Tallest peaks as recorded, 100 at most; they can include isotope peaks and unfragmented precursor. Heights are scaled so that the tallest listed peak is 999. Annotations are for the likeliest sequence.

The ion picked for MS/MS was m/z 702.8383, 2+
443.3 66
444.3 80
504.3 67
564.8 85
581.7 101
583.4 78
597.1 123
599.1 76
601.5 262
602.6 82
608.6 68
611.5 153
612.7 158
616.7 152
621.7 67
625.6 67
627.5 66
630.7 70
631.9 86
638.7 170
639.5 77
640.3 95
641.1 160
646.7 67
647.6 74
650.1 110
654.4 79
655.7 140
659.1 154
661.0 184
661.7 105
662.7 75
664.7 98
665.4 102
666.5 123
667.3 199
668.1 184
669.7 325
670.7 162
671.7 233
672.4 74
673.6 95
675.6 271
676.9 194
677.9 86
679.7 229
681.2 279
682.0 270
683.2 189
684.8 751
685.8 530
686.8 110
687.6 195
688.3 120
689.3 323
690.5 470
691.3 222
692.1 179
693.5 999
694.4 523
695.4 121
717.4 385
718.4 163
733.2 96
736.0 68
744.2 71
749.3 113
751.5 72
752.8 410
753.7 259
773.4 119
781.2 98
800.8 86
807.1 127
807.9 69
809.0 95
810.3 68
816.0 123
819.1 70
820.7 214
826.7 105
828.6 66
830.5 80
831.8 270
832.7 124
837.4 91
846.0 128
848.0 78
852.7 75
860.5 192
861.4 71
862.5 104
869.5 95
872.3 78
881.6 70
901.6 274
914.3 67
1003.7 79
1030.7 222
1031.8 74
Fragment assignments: 717.4 (y7), 830.5 (y8 +L), 901.6 (y9 +A), 1030.7 (y10 +E), 504.3 (b5), 693.5 (prec-H2O^2), 718.4 (y7 isotope), 1031.8 (y10 isotope)
Possible identities:
  M[Oxidation]GGIEALDDTAAPK	0.90
Formula: C58H97N15O23S
Precursor error: +1.3 ppm
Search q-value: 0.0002
Residues whose order the peaks leave open: M1-I4, D8-K14

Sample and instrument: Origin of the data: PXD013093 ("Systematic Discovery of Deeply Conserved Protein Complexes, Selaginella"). Biological source: Selaginella moellendorffii. Sample conditions: run type: fraction series; material: green tissue; extract: native protein extract, size exclusion chromatography; fraction: SEC fraction 12. Digestion protease: trypsin. Spectra from Orbitrap Fusion Lumos. Low-resolution MS/MS; allow 0.5 m/z on fragment masses.